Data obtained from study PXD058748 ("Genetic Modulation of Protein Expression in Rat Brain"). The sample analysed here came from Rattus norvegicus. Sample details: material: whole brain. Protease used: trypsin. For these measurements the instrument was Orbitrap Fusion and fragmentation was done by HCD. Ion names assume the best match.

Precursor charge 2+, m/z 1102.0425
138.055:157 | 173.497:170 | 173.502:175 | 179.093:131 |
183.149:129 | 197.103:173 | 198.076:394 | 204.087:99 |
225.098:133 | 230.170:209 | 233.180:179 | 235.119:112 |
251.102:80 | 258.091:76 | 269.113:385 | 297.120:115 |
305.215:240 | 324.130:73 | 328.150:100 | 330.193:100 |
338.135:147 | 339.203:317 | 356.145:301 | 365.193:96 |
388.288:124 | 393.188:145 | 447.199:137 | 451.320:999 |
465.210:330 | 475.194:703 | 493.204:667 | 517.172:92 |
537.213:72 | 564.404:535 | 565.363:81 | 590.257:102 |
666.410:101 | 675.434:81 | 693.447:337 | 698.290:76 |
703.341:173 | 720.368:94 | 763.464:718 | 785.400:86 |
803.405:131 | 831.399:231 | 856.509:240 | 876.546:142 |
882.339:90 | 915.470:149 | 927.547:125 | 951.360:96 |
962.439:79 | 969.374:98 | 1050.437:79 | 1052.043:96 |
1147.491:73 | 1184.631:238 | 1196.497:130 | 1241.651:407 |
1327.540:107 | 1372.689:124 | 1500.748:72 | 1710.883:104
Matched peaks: y1 451.32 | y2 565.36 | y3 666.41 | y4 763.46 | y5 876.55 | b5 517.17 | b8 882.34 | b9 969.37 | b11 1196.50 | b12 1327.54 | b9-H2O 951.36 | whole tag 305.22
Candidate: (+42.01)-AGC(+57.02)GEIDHSLNMLPTNK(+304.21) (confidence 99%)
Modified residues: acetylation on the N-terminus, carbamidomethylation on C3 and a TMTpro tag on K17
Explained intensity: 23%
Bond coverage: 9 of 16
Precursor neutral mass: 2202.070 Da
Order not shown by the fragments: A1-E5, I6-H8, L10-N11